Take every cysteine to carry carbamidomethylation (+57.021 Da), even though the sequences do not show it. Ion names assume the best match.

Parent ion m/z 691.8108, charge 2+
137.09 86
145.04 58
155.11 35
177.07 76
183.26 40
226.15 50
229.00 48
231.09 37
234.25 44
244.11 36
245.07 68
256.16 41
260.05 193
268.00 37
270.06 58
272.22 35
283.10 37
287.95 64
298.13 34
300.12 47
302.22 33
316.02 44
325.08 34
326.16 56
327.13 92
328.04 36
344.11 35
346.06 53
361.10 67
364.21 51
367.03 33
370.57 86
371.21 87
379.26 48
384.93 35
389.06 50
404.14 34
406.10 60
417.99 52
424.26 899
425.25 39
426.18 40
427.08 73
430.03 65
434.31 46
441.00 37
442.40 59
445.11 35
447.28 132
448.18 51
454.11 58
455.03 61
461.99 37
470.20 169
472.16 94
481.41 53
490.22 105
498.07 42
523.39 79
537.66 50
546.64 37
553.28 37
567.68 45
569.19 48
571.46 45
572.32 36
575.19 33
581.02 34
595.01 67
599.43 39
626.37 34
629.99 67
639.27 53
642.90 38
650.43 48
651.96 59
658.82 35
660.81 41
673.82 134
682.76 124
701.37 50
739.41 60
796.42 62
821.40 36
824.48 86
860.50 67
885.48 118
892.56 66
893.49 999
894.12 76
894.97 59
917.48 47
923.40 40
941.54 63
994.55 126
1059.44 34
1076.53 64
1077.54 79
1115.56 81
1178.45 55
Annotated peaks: {"y1": 155.11, "y3": 327.13, "y4": 424.26, "y5": 523.39, "y7": 739.41, "y7++": 370.57, "y8": 796.42, "y9": 893.49, "y9++": 447.28, "y10": 994.55, "b2": 145.04, "b3": 260.05, "b5": 490.22, "b9": 860.50, "y1-H2O": 137.09, "b4-H2O": 371.21, "b5-H2O": 472.16, "b6-H2O": 569.19, "b7-H2O": 626.37, "precursor-H2O++": 682.76, "y4 isotope": 425.25}
Best candidate: SGDETPGSEVPGDK[+8.0142]
Confidence: high, 99%
PTMs: a heavy SILAC label on K14; Monoisotopic mass: 1381.6089 Da; Precursor error: -1.3 ppm; Bonds covered: 10 of 13; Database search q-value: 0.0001; Protein: Heterogeneous nuclear ribonucleoprotein U-like protein 2 (HNRNPUL2, Q1KMD3); Species: Homo sapiens; Order not fixed by the main ion series: S1-G2, S8-E9, G12-D13

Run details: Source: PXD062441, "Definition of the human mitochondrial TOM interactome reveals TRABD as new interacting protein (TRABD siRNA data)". Species sampled: Homo sapiens. Experimental condition: strain: HEK293 Flp-In T-REx; material: whole cell lysate; medium: SILAC DMEM high glucose with 10% dialyzed FBS; time: 72 h after siRNA transfection; silac mix: TRABD siRNA versus non-targeting siRNA. Digestion was done with trypsin. Acquisition: HCD on Orbitrap Ascend. Fragment tolerance: 0.5 m/z.